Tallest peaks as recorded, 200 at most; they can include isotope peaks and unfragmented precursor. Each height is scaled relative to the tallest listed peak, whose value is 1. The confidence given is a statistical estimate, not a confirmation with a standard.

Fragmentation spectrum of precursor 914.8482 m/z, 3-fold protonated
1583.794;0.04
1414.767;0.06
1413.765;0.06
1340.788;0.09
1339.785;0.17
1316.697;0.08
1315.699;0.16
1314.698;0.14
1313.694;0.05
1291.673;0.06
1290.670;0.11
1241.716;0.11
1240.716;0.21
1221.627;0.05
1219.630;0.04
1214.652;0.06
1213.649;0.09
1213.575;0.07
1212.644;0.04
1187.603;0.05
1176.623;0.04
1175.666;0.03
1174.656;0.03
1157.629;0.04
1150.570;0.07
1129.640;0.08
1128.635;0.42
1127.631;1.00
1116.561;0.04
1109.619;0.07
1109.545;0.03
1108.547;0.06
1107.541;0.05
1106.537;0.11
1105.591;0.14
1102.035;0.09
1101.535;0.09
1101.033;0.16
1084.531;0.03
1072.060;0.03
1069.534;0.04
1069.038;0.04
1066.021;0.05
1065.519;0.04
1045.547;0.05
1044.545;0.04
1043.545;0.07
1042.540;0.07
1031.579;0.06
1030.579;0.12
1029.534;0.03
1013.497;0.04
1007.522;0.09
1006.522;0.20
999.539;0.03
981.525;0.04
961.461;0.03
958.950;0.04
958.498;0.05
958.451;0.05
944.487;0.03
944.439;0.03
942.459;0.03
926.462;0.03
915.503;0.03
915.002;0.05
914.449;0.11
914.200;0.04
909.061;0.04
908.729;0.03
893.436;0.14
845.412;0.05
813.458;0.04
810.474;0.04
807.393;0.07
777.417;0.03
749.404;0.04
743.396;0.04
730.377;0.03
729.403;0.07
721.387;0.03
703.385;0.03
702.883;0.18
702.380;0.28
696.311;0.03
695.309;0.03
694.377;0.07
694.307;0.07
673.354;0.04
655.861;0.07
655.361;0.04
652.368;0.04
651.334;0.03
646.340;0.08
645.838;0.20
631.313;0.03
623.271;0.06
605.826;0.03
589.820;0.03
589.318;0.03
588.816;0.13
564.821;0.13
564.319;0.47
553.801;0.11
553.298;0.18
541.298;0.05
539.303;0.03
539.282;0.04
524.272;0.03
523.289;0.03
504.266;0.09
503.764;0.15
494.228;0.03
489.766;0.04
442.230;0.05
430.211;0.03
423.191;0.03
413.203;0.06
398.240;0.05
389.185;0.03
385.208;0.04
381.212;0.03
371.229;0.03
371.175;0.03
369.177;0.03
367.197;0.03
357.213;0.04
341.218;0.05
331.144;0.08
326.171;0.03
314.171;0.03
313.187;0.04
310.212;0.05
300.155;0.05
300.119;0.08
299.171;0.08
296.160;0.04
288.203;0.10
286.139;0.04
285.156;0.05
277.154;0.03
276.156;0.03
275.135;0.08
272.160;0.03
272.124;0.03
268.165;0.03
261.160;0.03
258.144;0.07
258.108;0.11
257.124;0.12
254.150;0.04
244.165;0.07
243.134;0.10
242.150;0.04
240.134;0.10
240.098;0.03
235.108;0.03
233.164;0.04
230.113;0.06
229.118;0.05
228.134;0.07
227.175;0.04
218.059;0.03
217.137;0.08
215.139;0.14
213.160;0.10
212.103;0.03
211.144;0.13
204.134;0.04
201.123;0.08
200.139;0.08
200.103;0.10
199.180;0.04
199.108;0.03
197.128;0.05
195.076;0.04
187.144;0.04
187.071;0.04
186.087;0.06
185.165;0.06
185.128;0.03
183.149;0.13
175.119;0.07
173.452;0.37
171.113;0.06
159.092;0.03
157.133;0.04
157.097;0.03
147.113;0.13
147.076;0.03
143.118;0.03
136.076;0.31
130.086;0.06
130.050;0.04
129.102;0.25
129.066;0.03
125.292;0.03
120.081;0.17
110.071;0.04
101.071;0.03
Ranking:
#1 TQSKGDLYLVANIVLPPLASLDSSLK - 90%
Elemental formula: C124H208N30O39
Theoretical neutral mass: 2741.5215 Da
Precursor error: +0.5 ppm
Matched intensity: 51%
Cleavages seen: 13 of 25
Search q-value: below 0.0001
Taxon: Sulfurospirillum multivorans
Observed mass: 2741.523 Da
Stretches of unproven order: T1-Q2, S3-L7, P17-A19, S20-L25
Explained peaks:
* 147.113 = y1
* 749.404 = y7
* 1030.579 = y10
* 1127.631 = y11
* 564.319 = y11^2
* 1240.716 = y12
* 1339.785 = y13
* 230.113 = b2
* 730.377 = b7
* 893.436 = b8
* 1006.522 = b9
* 503.764 = b9^2
* 1105.591 = b10
* 553.298 = b10^2
* 1176.623 = b11
* 588.816 = b11^2
* 1290.670 = b12
* 645.838 = b12^2
* 702.380 = b13^2
* 129.102 = y1-H2O
* 130.086 = y1-NH3
* 1109.619 = y11-H2O
* 810.474 = y16-H2O^2
* 212.103 = b2-H2O
* 300.119 = b3-NH3
* 743.396 = b14-NH3^2
* 143.118 = int. VA-CO
* 157.133 = int. LA-CO
* 171.113 = int. VA
* 183.149 = int. LP-CO
* 185.128 = int. LA
* 185.165 = int. LV-CO
* 186.087 = int. AN
* 200.139 = int. NI-CO
* 201.123 = int. SL
* 211.144 = int. LP
* 213.160 = int. LV
* 228.134 = int. NI
* 229.118 = int. DL
* 254.150 = int. LAS-H2O
* 272.160 = int. LAS
* 277.154 = int. LY
* 285.156 = int. VAN
* 286.139 = int. GDL
* 299.171 = int. ANI
* 310.212 = int. VLP
* 398.240 = int. LVAN
* 101.071 = Imm-Q
* 136.076 = Imm-Y
* 504.266 = b9^2 iso1
* 553.801 = b10^2 iso1
* 564.821 = y11^2 iso1
* 589.318 = b11^2 iso1
* 589.820 = b11^2 iso2
* 646.340 = b12^2 iso1
* 702.883 = b13^2 iso1
* 703.385 = b13^2 iso2
* 1007.522 = b9 iso1
* 1031.579 = y10 iso1
* 1128.635 = y11 iso1
* 1129.640 = y11 iso2
* 1241.716 = y12 iso1
* 1291.673 = b12 iso1
* 1340.788 = y13 iso1

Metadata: The study's record names Sulfurospirillum multivorans and Sulfurospirillum cavolei NBRC 109482. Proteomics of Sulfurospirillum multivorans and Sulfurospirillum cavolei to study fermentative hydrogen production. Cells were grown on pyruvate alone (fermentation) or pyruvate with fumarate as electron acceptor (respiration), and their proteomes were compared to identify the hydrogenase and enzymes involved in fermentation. Sample details: material: cells; extract: crude extract, short SDS gel cleanup. The digestion used trypsin. Data were collected with HCD fragmentation on Orbitrap Fusion.